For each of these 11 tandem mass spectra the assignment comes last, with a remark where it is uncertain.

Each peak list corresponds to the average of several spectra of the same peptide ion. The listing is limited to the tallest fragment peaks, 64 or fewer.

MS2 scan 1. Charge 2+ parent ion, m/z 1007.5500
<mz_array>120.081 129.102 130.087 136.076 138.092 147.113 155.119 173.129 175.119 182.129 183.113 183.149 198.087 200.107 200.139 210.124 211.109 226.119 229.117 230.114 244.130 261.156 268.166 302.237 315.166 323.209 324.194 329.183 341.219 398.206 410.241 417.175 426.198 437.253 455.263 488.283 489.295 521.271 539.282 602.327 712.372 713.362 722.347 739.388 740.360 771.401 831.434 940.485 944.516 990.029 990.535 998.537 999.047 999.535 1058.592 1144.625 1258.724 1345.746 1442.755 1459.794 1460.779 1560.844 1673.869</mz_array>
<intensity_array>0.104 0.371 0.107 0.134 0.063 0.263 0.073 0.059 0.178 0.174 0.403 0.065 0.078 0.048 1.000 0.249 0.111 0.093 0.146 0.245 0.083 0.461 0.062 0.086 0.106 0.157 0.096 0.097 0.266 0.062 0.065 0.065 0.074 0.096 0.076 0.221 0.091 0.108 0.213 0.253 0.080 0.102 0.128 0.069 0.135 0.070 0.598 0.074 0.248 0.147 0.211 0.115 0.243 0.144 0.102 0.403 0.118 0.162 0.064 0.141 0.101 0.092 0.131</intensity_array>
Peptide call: QVINTNSLSLITQNNINK [firm, 99%]
PTMs: none
Source protein: Flagellin (fliC, P04949)
Organism: Escherichia coli
Stretches of unproven order: Q1-I3, T5-L8, S9-L10, T12-Q13, N15-I16
Peak identities:
* 147.113 = y1
* 261.156 = y2
* 488.283 = y4
* 602.327 = y5
* 831.434 = y7
* 944.516 = y8
* 1144.625 = y10
* 341.219 = b3
* 455.263 = b4
* 129.102 = y1-H2O
* 130.087 = y1-NH3
* 244.130 = y2-NH3
* 713.362 = y6-NH3
* 210.124 = b2-H2O
* 211.109 = b2-NH3
* 323.209 = b3-H2O
* 324.194 = b3-NH3
* 437.253 = b4-H2O
* 539.282 = b5-NH3
* 740.360 = b7-NH3
* 200.139 = a2
* 998.537 = precursor-H2O^2
* 999.047 = precursor-NH3^2
* 230.114 = int(TQ)
* 315.166 = int(NSL)
* 329.183 = int(INT)
* 417.175 = int(NTNS)
* 489.295 = y4 13C
* 999.535 = precursor-NH3^2 13C

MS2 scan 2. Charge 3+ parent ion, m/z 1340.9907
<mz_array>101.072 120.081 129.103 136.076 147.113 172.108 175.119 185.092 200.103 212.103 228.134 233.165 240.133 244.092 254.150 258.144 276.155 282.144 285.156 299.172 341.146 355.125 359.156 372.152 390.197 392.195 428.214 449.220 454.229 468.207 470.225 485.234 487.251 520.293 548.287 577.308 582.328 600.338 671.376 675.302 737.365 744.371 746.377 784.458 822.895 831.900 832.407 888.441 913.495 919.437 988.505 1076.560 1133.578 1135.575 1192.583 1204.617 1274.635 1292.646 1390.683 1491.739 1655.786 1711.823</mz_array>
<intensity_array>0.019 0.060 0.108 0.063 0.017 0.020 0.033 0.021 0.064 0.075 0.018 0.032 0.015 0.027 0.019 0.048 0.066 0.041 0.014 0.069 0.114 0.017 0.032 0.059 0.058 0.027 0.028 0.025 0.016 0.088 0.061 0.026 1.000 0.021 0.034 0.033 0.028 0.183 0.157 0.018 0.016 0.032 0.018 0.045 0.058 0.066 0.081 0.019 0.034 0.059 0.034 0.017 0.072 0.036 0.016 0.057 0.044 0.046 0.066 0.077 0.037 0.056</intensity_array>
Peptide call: QAVEGMKPFFGVQ(+0.98)AGDLFIATTGYTGEAGYEIALPNEK [firm, 99%]
PTMs: deamidation on Q13
Source protein: Aminomethyltransferase (gcvT, P27248)
Organism: Escherichia coli
Stretches of unproven order: Q1-A2, M6-K7, P8-F9, V12-A14, G15-D16, L17-T22, G23-T25, G26-E27
Peak identities:
* 147.113 = y1
* 276.155 = y2
* 390.197 = y3
* 487.251 = y4
* 600.338 = y5
* 671.376 = y6
* 784.458 = y7
* 913.495 = y8
* 1076.560 = y9
* 1133.578 = y10
* 1204.617 = y11
* 1390.683 = y13
* 1711.823 = y16
* 200.103 = b2
* 299.172 = b3
* 428.214 = b4
* 485.234 = b5
* 744.371 = b7
* 988.505 = b9
* 1135.575 = b10
* 1192.583 = b11
* 1491.739 = b14
* 746.377 = b14^2
* 832.407 = b16^2
* 129.103 = y1-H2O
* 258.144 = y2-H2O
* 470.225 = y4-NH3
* 582.328 = y5-H2O
* 1292.646 = y25-NH3^2
* 282.144 = b3-NH3
* 468.207 = b5-NH3
* 1274.635 = b12-NH3
* 737.365 = b14-H2O^2
* 101.072 = a1
* 172.108 = a2
* 212.103 = int(PN)
* 244.092 = int(NE)
* 341.146 = int(PNE)
* 359.156 = int(TGEA)
* 392.195 = int(PFF)
* 449.220 = int(PFFG)
* 454.229 = int(LPNE)
* 520.293 = int(KPFF)
* 548.287 = int(PFFGV)
* 120.081 = F immonium
* 136.076 = Y immonium

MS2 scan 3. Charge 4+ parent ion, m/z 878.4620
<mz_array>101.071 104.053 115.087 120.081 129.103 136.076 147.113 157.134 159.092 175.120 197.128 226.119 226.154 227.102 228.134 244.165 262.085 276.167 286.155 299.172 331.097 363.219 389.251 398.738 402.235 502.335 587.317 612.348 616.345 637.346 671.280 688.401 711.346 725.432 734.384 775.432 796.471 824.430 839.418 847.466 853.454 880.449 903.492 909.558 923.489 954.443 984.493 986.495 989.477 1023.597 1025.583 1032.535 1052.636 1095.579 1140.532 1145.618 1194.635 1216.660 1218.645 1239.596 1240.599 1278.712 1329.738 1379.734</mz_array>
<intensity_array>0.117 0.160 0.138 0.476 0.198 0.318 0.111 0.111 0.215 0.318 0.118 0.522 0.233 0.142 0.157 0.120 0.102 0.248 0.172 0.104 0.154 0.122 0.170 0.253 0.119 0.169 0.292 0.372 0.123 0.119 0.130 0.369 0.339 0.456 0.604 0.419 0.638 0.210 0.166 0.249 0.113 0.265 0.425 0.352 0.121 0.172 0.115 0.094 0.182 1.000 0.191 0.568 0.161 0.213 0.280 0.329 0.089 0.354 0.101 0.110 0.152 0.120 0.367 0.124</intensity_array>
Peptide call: RAEIAAIALNPQMPDFNN(+0.98)TILALEQSGELLTR [tentative, 50%]; RAEIAAIALNPQMPDFN(+0.98)NTILALEQSGELLTR [tentative, 45%]
Same sequence; the site is what is uncertain.
Source protein: Dipeptidyl carboxypeptidase (dcp, P24171)
Organism: Escherichia coli
Peak identities for the leading candidate:
* 175.120 = y1
* 276.167 = y2
* 389.251 = y3
* 502.335 = y4
* 688.401 = y6
* 775.432 = y7
* 903.492 = y8
* 1032.535 = y9
* 1145.618 = y10
* 1216.660 = y11
* 1329.738 = y12
* 612.348 = b6
* 725.432 = b7
* 363.219 = b7^2
* 796.471 = b8
* 398.738 = b8^2
* 909.558 = b9
* 1023.597 = b10
* 984.493 = b18^2
* 616.345 = b12-NH3^2
* 226.119 = int(PQ)
* 228.134 = int(LN)
* 299.172 = int(ALN)
* 101.071 = Q immonium
* 104.053 = M immonium
* 120.081 = F immonium

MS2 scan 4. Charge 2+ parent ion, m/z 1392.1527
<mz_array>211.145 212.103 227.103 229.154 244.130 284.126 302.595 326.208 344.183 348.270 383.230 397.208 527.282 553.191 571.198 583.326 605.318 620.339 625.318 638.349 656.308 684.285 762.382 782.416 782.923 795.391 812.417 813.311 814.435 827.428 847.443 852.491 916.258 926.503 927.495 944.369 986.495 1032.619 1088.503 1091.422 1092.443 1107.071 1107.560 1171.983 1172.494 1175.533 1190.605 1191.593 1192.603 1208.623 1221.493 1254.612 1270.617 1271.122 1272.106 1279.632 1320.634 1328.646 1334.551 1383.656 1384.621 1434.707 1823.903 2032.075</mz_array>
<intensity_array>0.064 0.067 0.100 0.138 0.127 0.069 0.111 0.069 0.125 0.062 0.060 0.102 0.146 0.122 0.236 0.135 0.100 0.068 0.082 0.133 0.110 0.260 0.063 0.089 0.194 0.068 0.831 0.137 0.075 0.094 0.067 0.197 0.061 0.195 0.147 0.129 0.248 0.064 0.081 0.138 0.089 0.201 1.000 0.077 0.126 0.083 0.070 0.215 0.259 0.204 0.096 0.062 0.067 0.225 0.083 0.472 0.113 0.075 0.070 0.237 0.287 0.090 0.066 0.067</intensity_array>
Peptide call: Q(-17.03)DQTDIEMFELLEPIADGFRNYR [good, 90%]
PTMs: cyclisation to pyroglutamate on Q1
Source protein: Catalase-peroxidase (katG, P13029)
Organism: Escherichia coli
Stretches of unproven order: Q1-D5, L11-E13, P14-D17, G18-R23
Peak identities:
* 812.417 = y6
* 1208.623 = y10
* 782.416 = y13^2
* 1107.071 = y18^2
* 571.198 = b5
* 684.285 = b6
* 813.311 = b7
* 944.369 = b8
* 1091.422 = b9
* 795.391 = y6-NH3
* 1190.605 = y10-H2O
* 1191.593 = y10-NH3
* 1320.634 = y11-NH3
* 1270.617 = y21-NH3^2
* 553.191 = b5-H2O
* 1383.656 = precursor-NH3^2
* 397.208 = int(PIAD)
* 1092.443 = b9 13C
* 1192.603 = y10-NH3 13C

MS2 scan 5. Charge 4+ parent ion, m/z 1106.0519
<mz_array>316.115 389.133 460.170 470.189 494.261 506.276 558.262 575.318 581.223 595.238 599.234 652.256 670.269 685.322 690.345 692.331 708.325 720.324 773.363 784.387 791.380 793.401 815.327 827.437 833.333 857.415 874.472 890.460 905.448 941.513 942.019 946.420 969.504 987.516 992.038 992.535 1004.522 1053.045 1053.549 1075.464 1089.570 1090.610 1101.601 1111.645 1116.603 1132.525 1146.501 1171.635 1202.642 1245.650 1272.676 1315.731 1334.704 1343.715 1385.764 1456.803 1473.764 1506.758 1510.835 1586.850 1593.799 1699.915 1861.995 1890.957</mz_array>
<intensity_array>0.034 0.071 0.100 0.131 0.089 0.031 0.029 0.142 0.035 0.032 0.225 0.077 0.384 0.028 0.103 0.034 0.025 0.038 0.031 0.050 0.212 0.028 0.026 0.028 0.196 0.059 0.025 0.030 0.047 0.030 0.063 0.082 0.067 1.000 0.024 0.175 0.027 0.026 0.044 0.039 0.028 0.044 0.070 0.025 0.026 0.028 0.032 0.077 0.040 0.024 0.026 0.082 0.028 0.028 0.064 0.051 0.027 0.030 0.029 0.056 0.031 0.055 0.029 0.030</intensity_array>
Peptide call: Q(-17.03)VSGDEAYLEAAPLAELHAPAGMILPVTSGN(+0.98)YAIPVTN(+0.98)GSGAVGK [good, 90%]
PTMs: cyclisation to pyroglutamate on Q1, deamidation on N31 and deamidation on N38
Stretches of unproven order: Q1-D5, A12-H18, A19-L25, P26-T28, G30-N31, A33-I34, V36-T37, G39-K45
Peak identities:
* 575.318 = y7
* 690.345 = y8
* 890.460 = y10
* 987.516 = y11
* 494.261 = y11^2
* 1171.635 = y13
* 1334.704 = y14
* 1506.758 = y16
* 1593.799 = y17
* 1890.957 = y20
* 1272.676 = y27^2
* 470.189 = b5
* 599.234 = b6
* 670.269 = b7
* 833.333 = b8
* 946.420 = b9
* 1075.464 = b10
* 1146.501 = b11
* 969.504 = y11-H2O
* 581.223 = b6-H2O
* 652.256 = b7-H2O
* 815.327 = b8-H2O
* 316.115 = int(DEA)
* 389.133 = int(SGDE)

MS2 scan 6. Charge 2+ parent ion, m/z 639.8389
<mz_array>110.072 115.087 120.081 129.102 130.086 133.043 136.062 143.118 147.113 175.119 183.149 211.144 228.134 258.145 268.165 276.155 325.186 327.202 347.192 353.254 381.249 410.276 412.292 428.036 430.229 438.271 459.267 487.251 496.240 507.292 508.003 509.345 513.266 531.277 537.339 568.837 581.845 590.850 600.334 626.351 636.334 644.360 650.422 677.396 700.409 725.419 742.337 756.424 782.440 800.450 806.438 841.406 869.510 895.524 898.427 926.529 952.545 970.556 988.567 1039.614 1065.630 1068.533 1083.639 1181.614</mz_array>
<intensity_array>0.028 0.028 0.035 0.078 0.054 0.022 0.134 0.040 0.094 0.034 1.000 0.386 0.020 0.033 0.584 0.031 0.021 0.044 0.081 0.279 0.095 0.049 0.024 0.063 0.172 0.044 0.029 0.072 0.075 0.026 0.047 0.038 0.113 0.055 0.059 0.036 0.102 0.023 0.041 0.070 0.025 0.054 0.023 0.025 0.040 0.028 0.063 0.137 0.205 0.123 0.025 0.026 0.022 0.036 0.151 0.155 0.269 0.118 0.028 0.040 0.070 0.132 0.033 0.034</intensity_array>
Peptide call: PLGIGVLTT(+79.97)AEK [good, 90%]; PLGIGVLT(+79.97)TAEK [speculative, 10%]
Same sequence; the site is what is uncertain.
PTMs: phosphorylation on T9
Source protein: Selenide, water dikinase (selD, P16456)
Organism: Escherichia coli
Stretches of unproven order: T8-T9
Peak identities for the leading candidate:
* 147.113 = y1
* 276.155 = y2
* 347.192 = y3
* 742.337 = y6
* 841.406 = y7
* 898.427 = y8
* 1068.533 = y10
* 1181.614 = y11
* 211.144 = b2
* 268.165 = b3
* 381.249 = b4
* 438.271 = b5
* 537.339 = b6
* 650.422 = b7
* 129.102 = y1-H2O
* 130.086 = y1-NH3
* 258.145 = y2-H2O
* 430.229 = y4-H3PO4
* 531.277 = y5-H3PO4
* 644.360 = y6-H3PO4
* 800.450 = y8-H3PO4
* 970.556 = y10-H3PO4
* 1083.639 = y11-H3PO4
* 183.149 = a2
* 353.254 = a4
* 410.276 = a5
* 509.345 = a6
* 590.850 = precursor-H3PO4^2
* 228.134 = int(GIG)
* 327.202 = int(GIGV)

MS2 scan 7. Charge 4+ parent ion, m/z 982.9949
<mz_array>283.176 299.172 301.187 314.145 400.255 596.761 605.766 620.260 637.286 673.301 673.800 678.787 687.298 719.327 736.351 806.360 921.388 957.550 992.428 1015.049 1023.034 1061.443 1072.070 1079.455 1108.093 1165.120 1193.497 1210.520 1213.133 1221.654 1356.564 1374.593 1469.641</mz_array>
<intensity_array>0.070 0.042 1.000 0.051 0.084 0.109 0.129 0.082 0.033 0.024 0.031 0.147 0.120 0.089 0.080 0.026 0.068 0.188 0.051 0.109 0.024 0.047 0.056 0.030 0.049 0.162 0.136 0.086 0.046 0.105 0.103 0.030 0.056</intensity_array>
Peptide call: QGQWHVSDASN(+0.98)YLLNADDPAHIALRPSATSLAQVPGK [tentative, 55%]; QGQWHVSDASNYLLN(+0.98)ADDPAHIALRPSATSLAQVPGK [speculative, 35%]
Same sequence; the site is what is uncertain.
Source protein: D-alanine--D-alanine ligase A (ddlA, P0A6J8)
Organism: Escherichia coli
Peak identities for the leading candidate:
* 301.187 = y3
* 400.255 = y4
* 957.550 = y19^2
* 1015.049 = y20^2
* 1108.093 = y22^2
* 1165.120 = y23^2
* 1221.654 = y24^2
* 314.145 = b3
* 637.286 = b5
* 736.351 = b6
* 283.176 = y3-H2O
* 1213.133 = y24-NH3^2
* 620.260 = b5-NH3
* 719.327 = b6-NH3
* 806.360 = b7-NH3
* 921.388 = b8-NH3
* 992.428 = b9-NH3
* 1079.455 = b10-NH3
* 1193.497 = b11-H2O
* 1356.564 = b12-H2O
* 678.787 = b12-H2O^2
* 1469.641 = b13-H2O
* 299.172 = int(LNA)

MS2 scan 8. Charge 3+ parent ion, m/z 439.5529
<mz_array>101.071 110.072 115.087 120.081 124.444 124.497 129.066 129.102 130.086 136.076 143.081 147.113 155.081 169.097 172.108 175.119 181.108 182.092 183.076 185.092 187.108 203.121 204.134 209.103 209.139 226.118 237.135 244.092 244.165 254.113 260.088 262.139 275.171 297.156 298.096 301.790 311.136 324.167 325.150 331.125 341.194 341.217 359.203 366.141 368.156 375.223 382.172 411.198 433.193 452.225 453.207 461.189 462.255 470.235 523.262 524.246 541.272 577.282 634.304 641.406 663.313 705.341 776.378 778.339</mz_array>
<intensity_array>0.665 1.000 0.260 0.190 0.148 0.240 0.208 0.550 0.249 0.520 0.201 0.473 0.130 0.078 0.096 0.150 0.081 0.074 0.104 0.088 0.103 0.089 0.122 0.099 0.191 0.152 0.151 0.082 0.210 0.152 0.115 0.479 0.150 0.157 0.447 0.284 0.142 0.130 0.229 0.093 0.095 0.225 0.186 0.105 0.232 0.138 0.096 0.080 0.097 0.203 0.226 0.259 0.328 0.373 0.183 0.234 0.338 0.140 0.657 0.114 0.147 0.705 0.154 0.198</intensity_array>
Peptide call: QAAAQAAAGDSLDK [firm, 99%]
PTMs: none
Source protein: Signal peptidase I (lepB, P00803)
Organism: Escherichia coli
Stretches of unproven order: Q1-Q5
Peak identities:
* 147.113 = y1
* 262.139 = y2
* 375.223 = y3
* 462.255 = y4
* 577.282 = y5
* 634.304 = y6
* 705.341 = y7
* 776.378 = y8
* 470.235 = b5
* 541.272 = b6
* 129.102 = y1-H2O
* 130.086 = y1-NH3
* 182.092 = b2-H2O
* 183.076 = b2-NH3
* 254.113 = b3-NH3
* 324.167 = b4-H2O
* 325.150 = b4-NH3
* 452.225 = b5-H2O
* 453.207 = b5-NH3
* 523.262 = b6-H2O
* 524.246 = b6-NH3
* 101.071 = a1
* 172.108 = a2
* 115.087 = int(AA-CO)
* 129.066 = int(AG)
* 143.081 = int(AA)
* 244.092 = int(AGD)
* 260.088 = int(GDS)
* 331.125 = int(AGDS)

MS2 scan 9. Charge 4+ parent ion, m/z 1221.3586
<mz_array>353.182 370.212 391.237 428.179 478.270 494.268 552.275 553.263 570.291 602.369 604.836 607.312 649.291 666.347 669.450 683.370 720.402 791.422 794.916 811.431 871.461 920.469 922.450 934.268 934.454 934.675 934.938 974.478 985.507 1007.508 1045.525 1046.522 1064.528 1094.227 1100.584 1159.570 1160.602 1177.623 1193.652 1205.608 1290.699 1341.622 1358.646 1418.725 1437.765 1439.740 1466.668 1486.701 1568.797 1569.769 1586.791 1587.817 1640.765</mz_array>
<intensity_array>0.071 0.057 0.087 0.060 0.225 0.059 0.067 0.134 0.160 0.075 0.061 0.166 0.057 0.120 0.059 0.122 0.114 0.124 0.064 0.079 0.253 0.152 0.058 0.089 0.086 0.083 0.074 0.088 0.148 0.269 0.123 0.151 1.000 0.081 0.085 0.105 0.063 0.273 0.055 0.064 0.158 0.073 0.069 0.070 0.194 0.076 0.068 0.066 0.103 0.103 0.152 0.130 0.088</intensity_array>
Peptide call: QIQEALQYAN(+0.98)QAQVTKPQIQQTQDVTQDTM(+15.99)FLLGSEALESMIK [good, 90%]
PTMs: deamidation on N10 and oxidation on M30
Stretches of unproven order: Q1-Q3, E4-A5, N10-V14, T15-Q21, T22-M30, M41-K43
Peak identities:
* 391.237 = y3
* 478.270 = y4
* 607.312 = y5
* 720.402 = y6
* 791.422 = y7
* 920.469 = y8
* 1007.508 = y9
* 1064.528 = y10
* 1177.623 = y11
* 1290.699 = y12
* 1437.765 = y13
* 370.212 = b3
* 570.291 = b5
* 683.370 = b6
* 811.431 = b7
* 974.478 = b8
* 1045.525 = b9
* 1586.791 = b14
* 1205.608 = b21^2
* 1046.522 = y10-H2O
* 1159.570 = y11-H2O
* 353.182 = b3-NH3
* 552.275 = b5-H2O
* 553.263 = b5-NH3
* 666.347 = b6-NH3
* 1341.622 = b12-H2O
* 1568.797 = b14-H2O
* 1569.769 = b14-NH3
* 1418.725 = b25-NH3^2
* 1640.765 = b29-H2O^2
* 1587.817 = b14 13C

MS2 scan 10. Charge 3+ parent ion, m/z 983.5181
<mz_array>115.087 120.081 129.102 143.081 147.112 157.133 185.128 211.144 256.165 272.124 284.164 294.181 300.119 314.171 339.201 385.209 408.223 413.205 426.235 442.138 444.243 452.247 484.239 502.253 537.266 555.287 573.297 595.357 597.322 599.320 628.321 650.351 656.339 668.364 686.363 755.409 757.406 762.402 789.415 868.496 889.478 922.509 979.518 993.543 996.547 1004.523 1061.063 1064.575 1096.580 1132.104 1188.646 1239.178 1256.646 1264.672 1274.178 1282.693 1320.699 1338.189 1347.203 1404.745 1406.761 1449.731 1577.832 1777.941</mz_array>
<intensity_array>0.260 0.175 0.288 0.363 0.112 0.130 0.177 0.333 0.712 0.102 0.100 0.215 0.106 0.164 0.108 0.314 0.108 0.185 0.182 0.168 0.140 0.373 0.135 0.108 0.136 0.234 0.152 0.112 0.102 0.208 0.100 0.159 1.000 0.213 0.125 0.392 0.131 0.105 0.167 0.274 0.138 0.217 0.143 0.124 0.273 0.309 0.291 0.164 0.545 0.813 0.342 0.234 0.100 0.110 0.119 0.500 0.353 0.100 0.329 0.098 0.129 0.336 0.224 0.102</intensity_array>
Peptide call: Q(-17.03)C(+57.02)STLLN(+0.98)TIELATLGATLAAGGVNPLTHK [good, 90%]
PTMs: cyclisation to pyroglutamate on Q1, carbamidomethylation on C2 and deamidation on N7
Source protein: Glutaminase 1 (glsA1, P77454)
Organism: Escherichia coli
Stretches of unproven order: Q1-L5, N7-L14, G15-L18, G21-N24, P25-L26
Peak identities:
* 147.112 = y1
* 284.164 = y2
* 385.209 = y3
* 595.357 = y5
* 922.509 = y9
* 993.543 = y10
* 1064.575 = y11
* 1406.761 = y15
* 1132.104 = y23^2
* 1188.646 = y24^2
* 129.102 = y1-H2O
* 442.138 = b4-H2O

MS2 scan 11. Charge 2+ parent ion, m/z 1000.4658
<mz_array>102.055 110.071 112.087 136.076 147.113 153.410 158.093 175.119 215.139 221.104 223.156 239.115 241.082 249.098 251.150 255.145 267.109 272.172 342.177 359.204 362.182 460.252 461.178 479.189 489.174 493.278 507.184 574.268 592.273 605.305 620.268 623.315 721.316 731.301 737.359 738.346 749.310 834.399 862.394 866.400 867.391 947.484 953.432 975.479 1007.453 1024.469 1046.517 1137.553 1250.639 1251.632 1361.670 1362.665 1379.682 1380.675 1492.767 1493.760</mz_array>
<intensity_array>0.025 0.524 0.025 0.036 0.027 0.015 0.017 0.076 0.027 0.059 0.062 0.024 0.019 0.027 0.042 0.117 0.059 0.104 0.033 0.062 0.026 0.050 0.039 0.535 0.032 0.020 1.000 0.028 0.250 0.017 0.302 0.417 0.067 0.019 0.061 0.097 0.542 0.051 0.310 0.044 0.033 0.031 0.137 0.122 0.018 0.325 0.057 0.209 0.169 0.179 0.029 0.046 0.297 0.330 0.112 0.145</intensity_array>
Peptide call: Q(-17.03)EEHIELIASEN(+0.98)YTSPR [firm, 99%]
PTMs: cyclisation to pyroglutamate on Q1 and deamidation on N12
Source protein: Serine hydroxymethyltransferase (glyA, P0A825)
Organism: Escherichia coli
Stretches of unproven order: Q1-E2, E3-H4
Peak identities:
* 175.119 = y1
* 272.172 = y2
* 359.204 = y3
* 460.252 = y4
* 623.315 = y5
* 738.346 = y6
* 867.391 = y7
* 1251.632 = y11
* 1380.675 = y12
* 1493.760 = y13
* 241.082 = b2
* 507.184 = b4
* 620.268 = b5
* 749.310 = b6
* 862.394 = b7
* 975.479 = b8
* 1046.517 = b9
* 158.093 = y1-NH3
* 255.145 = y2-NH3
* 342.177 = y3-NH3
* 605.305 = y5-H2O
* 721.316 = y6-NH3
* 1007.453 = y9-H2O
* 1362.665 = y12-H2O
* 489.174 = b4-H2O
* 731.301 = b6-H2O
* 479.189 = a4
* 592.273 = a5
* 834.399 = a7
* 947.484 = a8
* 223.156 = int(HI-CO)
* 239.115 = int(EH-CO)
* 249.098 = int(EH-H2O)
* 251.150 = int(HI)
* 267.109 = int(EH)
* 493.278 = int(HIEL)
* 102.055 = E immonium
* 110.071 = H immonium
* 112.087 = R-NH3 immonium
* 136.076 = Y immonium

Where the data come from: Sample species: Escherichia coli. The peptide ions were fragmented by HCD.